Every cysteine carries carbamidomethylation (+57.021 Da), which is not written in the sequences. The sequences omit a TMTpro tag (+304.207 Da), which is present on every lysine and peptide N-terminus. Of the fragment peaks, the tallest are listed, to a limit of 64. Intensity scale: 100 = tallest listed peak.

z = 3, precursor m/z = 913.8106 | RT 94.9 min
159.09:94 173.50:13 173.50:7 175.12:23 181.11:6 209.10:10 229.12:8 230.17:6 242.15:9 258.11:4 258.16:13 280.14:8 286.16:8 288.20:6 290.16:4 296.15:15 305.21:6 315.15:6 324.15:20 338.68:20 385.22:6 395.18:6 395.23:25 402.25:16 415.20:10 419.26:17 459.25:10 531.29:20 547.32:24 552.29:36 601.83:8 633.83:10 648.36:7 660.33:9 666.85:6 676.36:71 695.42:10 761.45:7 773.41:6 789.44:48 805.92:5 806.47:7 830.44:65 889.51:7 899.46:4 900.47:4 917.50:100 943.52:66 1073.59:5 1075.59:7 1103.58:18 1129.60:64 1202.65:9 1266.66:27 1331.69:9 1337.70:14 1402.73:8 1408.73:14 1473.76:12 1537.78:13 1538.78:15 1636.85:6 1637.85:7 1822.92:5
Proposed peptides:
#1 NQELQWVEAAHWIGLEENLR (99%)
Mods: only the fixed ones
Calculated monoisotopic mass: 2738.4101 Da
Precursor error: -0.0 ppm
Matched intensity: 86%
Observed mass: 2738.410 Da
Residues whose order the peaks leave open: none
Fragment annotation: 159.09 -> imm(W); 175.12 -> y1; 181.11 -> AH-CO internal; 209.10 -> AH internal; 229.12 -> VE internal; 242.15 -> LQ internal; 258.11 -> QE internal; 258.16 -> WV-CO internal; 280.14 -> AAH internal; 286.16 -> WV internal; 288.20 -> y2; 296.15 -> HW-CO internal; 305.21 -> whole tag; 315.15 -> QW internal; 324.15 -> HW internal; 385.22 -> y3-NH3; 395.18 -> AHW internal; 402.25 -> y3; 415.20 -> WVE internal; 419.26 -> b1; 531.29 -> y4; 547.32 -> b2; 633.83 -> y10(2+); 648.36 -> a3; 660.33 -> y5; 676.36 -> b3; 761.45 -> a4; 773.41 -> y6; 789.44 -> b4; 805.92 -> b11(2+); 830.44 -> y7; 889.51 -> a5; 900.47 -> b5-NH3; 917.50 -> b5; 943.52 -> y8; 1075.59 -> a6; 1103.58 -> b6; 1129.60 -> y9; 1202.65 -> b7; 1266.66 -> y10; 1331.69 -> b8; 1337.70 -> y11; 1402.73 -> b9; 1408.73 -> y12; 1473.76 -> b10; 1537.78 -> y13; 1538.78 -> y13+i; 1636.85 -> y14; 1637.85 -> y14+i; 1822.92 -> y15

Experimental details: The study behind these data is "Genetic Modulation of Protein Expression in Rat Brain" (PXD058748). Species of origin: Rattus norvegicus. Sample details: material: whole brain. Protease: trypsin. Acquisition: HCD on Orbitrap Fusion.